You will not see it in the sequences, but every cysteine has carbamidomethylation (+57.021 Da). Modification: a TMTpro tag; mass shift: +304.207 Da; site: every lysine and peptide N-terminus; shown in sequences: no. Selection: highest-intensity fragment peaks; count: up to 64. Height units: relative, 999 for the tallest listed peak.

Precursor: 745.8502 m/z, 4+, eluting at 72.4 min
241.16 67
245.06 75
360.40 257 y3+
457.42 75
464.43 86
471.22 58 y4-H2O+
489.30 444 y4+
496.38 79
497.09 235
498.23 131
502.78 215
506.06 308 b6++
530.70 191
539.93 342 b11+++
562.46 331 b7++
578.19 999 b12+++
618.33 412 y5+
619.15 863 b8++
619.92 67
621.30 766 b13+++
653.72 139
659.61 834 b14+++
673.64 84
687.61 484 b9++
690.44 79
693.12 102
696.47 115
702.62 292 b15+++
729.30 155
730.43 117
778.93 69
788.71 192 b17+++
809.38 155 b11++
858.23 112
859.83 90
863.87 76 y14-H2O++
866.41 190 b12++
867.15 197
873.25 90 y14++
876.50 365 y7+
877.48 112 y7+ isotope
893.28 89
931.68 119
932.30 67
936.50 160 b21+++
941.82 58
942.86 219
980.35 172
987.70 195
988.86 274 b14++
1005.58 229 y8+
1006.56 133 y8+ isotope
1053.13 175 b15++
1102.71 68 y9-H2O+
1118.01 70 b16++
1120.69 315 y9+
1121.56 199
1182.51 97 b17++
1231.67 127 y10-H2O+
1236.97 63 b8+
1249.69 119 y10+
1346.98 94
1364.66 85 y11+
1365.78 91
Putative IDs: {"VTSFRDLIHDQDEDEEEEEGQR": "secure"}
Formula: C117[13C]7H191N33[15N]2O50 | Monoisotopic mass: 2979.3655 Da | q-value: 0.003 | Protein match: NSFL1 cofactor p47 (NSFL1C, Q9UNZ2) | Precursor neutral mass: 2979.372 Da | Residues the ladder does not order: V1-D6, D10-Q11, G20-Q21

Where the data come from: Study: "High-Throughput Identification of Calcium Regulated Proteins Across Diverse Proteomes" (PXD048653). The biological material was derived from Homo sapiens. Sample details: strain: HEK293T; material: cell lysate, soluble fraction after heating; treatment: thermal gradient 42-62 °C (PISA). The protease here was trypsin. Instrument and fragmentation method: Orbitrap Eclipse, CID. Fragment tolerance: 0.5 m/z.